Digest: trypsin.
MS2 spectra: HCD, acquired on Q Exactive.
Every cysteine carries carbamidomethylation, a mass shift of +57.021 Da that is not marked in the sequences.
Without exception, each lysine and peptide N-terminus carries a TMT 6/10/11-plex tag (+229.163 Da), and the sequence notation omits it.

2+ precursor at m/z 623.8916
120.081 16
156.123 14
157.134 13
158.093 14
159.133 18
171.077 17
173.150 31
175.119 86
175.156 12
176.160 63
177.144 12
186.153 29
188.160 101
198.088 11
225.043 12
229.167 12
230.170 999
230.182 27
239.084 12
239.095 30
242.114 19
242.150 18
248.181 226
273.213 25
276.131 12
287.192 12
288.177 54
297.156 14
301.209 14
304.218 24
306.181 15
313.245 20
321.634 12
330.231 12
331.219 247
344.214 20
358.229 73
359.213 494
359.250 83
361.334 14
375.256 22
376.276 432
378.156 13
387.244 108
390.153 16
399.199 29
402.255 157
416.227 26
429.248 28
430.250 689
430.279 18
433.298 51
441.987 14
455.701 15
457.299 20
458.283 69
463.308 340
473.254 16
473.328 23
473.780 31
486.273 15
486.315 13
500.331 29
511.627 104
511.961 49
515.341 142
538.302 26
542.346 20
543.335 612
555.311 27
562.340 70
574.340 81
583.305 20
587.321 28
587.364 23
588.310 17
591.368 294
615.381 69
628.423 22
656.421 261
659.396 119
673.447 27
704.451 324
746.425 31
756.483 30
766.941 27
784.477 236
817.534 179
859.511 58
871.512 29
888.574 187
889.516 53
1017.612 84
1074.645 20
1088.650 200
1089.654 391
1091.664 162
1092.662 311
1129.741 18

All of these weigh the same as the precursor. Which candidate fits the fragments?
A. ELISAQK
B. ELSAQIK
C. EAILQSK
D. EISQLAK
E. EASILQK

C
b and y ions matched in the spectrum: 4 for A, 4 for B, 12 for C, 4 for D and 6 for E.

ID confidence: high
Interpreted peaks: 230.170: tag ion, 242.150: internal-LQ, 331.219: a(1), 344.214: y(4)-NH3++, 359.213: b(1), 359.250: y(1)-NH3, 376.276: y(1), 402.255: a(2), 430.250: b(2), 463.308: y(2), 515.341: a(3), 543.335: b(3), 574.340: y(3)-NH3, 591.368: y(3), 615.381: parent-NH3++, 628.423: a(4), 656.421: b(4), 704.451: y(4), 756.483: a(5), 784.477: b(5), 817.534: y(5), 871.512: b(6), 888.574: y(6)